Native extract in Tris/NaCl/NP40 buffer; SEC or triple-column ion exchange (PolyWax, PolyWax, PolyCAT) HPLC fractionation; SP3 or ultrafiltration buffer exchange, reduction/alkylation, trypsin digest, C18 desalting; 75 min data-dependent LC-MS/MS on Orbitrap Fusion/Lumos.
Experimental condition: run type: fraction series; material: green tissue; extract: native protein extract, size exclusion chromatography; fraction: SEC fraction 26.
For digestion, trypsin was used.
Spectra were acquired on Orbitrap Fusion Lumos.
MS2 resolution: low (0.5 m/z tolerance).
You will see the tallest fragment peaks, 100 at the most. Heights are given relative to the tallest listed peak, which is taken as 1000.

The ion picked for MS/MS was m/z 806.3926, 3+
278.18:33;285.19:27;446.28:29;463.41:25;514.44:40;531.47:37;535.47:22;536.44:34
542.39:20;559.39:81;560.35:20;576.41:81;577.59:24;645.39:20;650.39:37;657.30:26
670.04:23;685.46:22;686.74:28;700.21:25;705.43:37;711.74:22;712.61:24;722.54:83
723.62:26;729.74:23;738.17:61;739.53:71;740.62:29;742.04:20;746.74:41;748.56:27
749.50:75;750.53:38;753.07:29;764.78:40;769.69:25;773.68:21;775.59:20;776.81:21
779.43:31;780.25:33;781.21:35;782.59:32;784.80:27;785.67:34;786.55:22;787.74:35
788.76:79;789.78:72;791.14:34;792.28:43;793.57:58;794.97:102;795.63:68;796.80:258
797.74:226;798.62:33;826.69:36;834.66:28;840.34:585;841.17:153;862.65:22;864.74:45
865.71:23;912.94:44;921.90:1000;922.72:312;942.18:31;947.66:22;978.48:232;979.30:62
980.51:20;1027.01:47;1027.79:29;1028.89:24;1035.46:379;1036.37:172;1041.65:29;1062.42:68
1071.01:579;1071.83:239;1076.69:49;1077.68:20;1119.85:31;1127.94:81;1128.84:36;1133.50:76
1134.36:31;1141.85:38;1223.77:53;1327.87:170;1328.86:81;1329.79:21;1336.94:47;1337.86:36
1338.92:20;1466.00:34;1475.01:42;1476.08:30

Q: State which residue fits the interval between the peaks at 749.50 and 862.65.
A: A difference of 113.15 is observed; it matches leucine or isoleucine (L/I), residue mass 113.08.

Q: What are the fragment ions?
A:
- y5+, 535.47
- y6+ +D, 650.39
- y7+ +V, 749.50
- y8+ +I, 862.65
- y12++, 670.04
- y14++ +PR, 796.80
- y15++ +S, 840.34
- y16++ +Y, 921.90
- y17++ +L, 978.48
- y18++ +N, 1035.46
- y19++ +A, 1071.01
- y20++ +N, 1127.94
- b2+ +YN, 278.18
- b4+ +AN, 463.41
- b5+ +L, 576.41
- b5-NH3+, 559.39
- b6-NH3+, 722.54
- b5-NH3+ iso1, 560.35
- b5+ iso1, 577.59
- b6-NH3+ iso1, 723.62
- y7+ iso1, 750.53

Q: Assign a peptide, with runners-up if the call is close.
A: YNANLYSPRPESYIVDTDTAK
Estimated probability: 99%
Alternatives: none found

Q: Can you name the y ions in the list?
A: y5, y6, y7, y8, y12, y14, y15, y16, y17, y18, y19 and y20.

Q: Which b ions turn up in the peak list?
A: b2, b4 and b5.

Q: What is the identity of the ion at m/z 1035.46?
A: The ion observed at m/z 1035.46 is y18++. It represents the last 18 residues (NLYSPRPESYIVDTDTAK), charge 2+.